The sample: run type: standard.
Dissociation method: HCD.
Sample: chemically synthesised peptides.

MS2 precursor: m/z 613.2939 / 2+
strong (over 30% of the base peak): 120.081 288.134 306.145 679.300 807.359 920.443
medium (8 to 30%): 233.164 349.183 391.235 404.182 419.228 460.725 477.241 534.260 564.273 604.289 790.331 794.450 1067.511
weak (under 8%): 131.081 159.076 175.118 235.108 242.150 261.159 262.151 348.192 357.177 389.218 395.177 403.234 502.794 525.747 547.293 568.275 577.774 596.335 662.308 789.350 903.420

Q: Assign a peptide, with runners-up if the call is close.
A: ASFLQDSQSSR (confidence 99%)

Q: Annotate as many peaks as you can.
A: imm. F at 120.081; a2 at 131.081; b2 at 159.076; y1 at 175.118; internal-FL-CO at 233.164; internal-SF at 235.108; internal-LQ at 242.150; internal-FL at 261.159; y2 at 262.151; b3-H2O at 288.134; b3 at 306.145; internal-SFL at 348.192; y3 at 349.183; internal-LQD at 357.177; internal-FLQ at 389.218; a4 at 391.235; y7-H2O 2+ at 395.177; y7 2+ at 404.182; b4 at 419.228; y8 2+ at 460.725; y4 at 477.241; y9-NH3 2+ at 525.747; y9 2+ at 534.260; b5 at 547.293; y5 at 564.273; y10 2+ at 577.774; precursor-H2O 2+ at 604.289; b6 at 662.308; y6 at 679.300; y7-H2O at 789.350; y7-NH3 at 790.331; y7 at 807.359; y8-NH3 at 903.420; y8 at 920.443; y9 at 1067.511

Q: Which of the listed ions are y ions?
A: y1, y2, y3, y4, y5, y6, y7, y8, y9 and y10.

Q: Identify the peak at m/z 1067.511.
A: The peak at m/z 1067.511 is assigned to y9, which represents the last 9 residues (FLQDSQSSR), charge 1+.

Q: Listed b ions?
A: b2, b3, b4, b5 and b6.

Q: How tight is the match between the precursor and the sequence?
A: Expected m/z 613.2940; deviation -0.2 ppm.